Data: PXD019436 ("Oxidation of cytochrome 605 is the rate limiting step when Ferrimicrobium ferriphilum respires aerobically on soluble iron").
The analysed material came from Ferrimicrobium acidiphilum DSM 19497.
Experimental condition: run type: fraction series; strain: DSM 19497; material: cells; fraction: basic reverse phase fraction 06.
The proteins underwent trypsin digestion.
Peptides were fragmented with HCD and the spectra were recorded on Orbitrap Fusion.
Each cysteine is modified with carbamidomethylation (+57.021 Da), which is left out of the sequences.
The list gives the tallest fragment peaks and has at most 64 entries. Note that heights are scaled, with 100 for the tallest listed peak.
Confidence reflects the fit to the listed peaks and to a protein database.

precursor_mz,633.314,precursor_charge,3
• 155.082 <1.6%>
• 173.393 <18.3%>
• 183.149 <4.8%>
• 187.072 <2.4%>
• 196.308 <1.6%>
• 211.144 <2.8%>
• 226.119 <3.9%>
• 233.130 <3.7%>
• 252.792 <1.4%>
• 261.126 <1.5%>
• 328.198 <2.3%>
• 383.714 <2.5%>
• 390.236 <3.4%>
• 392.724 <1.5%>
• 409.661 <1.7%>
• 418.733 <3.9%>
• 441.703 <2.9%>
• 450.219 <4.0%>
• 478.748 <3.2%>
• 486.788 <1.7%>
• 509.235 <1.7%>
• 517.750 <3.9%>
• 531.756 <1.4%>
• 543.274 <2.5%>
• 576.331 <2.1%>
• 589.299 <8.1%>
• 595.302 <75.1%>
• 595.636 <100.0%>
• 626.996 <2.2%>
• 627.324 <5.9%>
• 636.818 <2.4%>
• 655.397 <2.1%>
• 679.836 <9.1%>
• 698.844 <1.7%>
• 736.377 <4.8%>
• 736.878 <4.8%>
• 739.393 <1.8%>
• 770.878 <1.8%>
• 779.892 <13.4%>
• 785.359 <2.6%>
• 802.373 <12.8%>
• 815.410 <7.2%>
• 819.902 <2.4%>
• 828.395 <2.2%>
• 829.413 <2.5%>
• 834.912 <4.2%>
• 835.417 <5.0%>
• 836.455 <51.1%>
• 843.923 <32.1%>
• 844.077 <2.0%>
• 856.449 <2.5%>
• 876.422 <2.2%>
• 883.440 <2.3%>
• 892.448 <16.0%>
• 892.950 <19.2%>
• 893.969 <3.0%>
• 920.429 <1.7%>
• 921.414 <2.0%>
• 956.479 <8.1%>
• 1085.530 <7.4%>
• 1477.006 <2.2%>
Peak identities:
y4: 390.236
y6 +SV: 576.331
y7 +Y: 739.393
y8 +P: 836.455
y8++: 418.733
y16++: 856.449
b2 +AD: 187.072
b8: 802.373
b9++ +P: 450.219
b10++ +Y: 531.756
b17++: 876.422
b8-NH3: 785.359
b9-NH3++: 441.703
prec-H2O+++: 627.324
Candidate peptides: {"ADANSKTNPYPYSVTAAK": "90%"}
Mods: none
From protein: Periplasmic oligopeptide-binding protein (oppA, A0A0D8FXN5)
Location: 409-426
Protein's organism: Ferrimicrobium acidiphilum
Observed mass: 1896.920 Da
Residues the ladder does not order: A1-D2, A3-N8, S13-V14, T15-A17